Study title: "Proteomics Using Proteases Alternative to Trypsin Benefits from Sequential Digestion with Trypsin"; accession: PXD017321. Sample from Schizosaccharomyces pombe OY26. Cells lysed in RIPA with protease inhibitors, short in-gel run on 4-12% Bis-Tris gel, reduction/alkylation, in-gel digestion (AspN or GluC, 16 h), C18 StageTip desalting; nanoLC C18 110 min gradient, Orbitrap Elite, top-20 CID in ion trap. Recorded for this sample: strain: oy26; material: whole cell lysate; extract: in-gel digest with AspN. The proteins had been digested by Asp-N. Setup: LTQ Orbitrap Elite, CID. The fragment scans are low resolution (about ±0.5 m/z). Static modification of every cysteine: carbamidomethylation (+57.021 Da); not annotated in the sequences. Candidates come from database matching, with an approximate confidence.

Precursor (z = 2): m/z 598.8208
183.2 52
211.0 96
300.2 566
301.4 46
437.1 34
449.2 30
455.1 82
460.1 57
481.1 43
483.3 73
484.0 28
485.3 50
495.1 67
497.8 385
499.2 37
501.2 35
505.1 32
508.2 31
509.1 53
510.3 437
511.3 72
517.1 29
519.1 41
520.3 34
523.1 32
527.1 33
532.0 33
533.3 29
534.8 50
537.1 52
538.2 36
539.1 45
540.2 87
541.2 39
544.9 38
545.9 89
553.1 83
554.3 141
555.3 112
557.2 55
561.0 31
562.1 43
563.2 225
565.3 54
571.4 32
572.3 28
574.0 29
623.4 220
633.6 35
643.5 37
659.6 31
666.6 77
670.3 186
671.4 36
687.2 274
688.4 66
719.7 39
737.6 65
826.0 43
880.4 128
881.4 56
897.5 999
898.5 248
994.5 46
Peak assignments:
510.3 → y5+
623.4 → y6+ +L
737.6 → y7+ +N
897.5 → y8+ +C
460.1 → b4+
687.2 → b6+ +NL
994.5 → b9+ +PLP
557.2 → b5-NH3+
670.3 → b6-NH3+
300.2 → y3+ or b3+
880.4 → b8-NH3+ or y8-NH3+
511.3 → y5+ 13C
671.4 → b6-NH3+ 13C
688.4 → b6+ 13C
898.5 → y8+ 13C
Suggested sequence: DAICNLPLPLA, probability 99%
Elemental formula: C53H89N13O16S; Bond coverage: 5 of 10; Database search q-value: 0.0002